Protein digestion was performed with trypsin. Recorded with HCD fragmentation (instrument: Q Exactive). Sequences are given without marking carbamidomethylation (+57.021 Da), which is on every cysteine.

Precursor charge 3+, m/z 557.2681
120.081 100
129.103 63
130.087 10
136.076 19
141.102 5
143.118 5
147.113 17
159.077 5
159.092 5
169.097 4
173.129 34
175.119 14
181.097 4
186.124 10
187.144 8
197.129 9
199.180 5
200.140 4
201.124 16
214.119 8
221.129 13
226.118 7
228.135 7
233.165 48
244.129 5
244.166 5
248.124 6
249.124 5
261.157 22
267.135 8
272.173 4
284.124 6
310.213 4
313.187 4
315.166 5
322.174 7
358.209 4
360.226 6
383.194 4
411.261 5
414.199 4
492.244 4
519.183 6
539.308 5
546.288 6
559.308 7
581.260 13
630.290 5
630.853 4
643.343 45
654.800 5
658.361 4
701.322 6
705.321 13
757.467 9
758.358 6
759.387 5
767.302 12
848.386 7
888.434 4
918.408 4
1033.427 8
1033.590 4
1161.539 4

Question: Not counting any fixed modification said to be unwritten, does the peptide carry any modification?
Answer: No.

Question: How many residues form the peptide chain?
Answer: It contains 14 residues.

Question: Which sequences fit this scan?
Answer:
- FLTFKDCDPGEVNK (prob. 99%)

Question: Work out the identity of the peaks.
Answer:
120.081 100 immonium F
129.103 63 y1-H2O
130.087 10 y1-NH3
136.076 19 none
141.102 5 none
143.118 5 none
147.113 17 y1
159.077 5 none
159.092 5 none
169.097 4 none
173.129 34 none
175.119 14 none
181.097 4 none
186.124 10 int. VN-CO
187.144 8 none
197.129 9 none
199.180 5 none
200.140 4 none
201.124 16 none
214.119 8 int. VN
221.129 13 int. TF-CO
226.118 7 none
228.135 7 none
233.165 48 a2
244.129 5 y2-NH3
244.166 5 none
248.124 6 none
249.124 5 int. TF
261.157 22 b2
267.135 8 none
272.173 4 none
284.124 6 int. PGE
310.213 4 none
313.187 4 none
315.166 5 none
322.174 7 y6^2+
358.209 4 none
360.226 6 y3
383.194 4 int. PGEV
411.261 5 none
414.199 4 none
492.244 4 int. TFKD
519.183 6 none
539.308 5 none
546.288 6 y5
559.308 7 none
581.260 13 y10^2+
630.290 5 none
630.853 4 none
643.343 45 y6
654.800 5 y11^2+
658.361 4 none
701.322 6 none
705.321 13 b12^2+
757.467 9 none
758.358 6 y7
759.387 5 none
767.302 12 none
848.386 7 none
888.434 4 none
918.408 4 y8
1033.427 8 y9
1033.590 4 none
1161.539 4 y10

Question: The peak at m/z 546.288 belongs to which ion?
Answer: m/z 546.288 is due to y5, that is, the last 5 residues (GEVNK), charge 1+.

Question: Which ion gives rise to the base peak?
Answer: That peak, m/z 120.081, is immonium F: the immonium ion of phenylalanine.

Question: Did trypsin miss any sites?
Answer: Uncut after K5; total 1.

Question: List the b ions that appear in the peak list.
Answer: b2 and b12.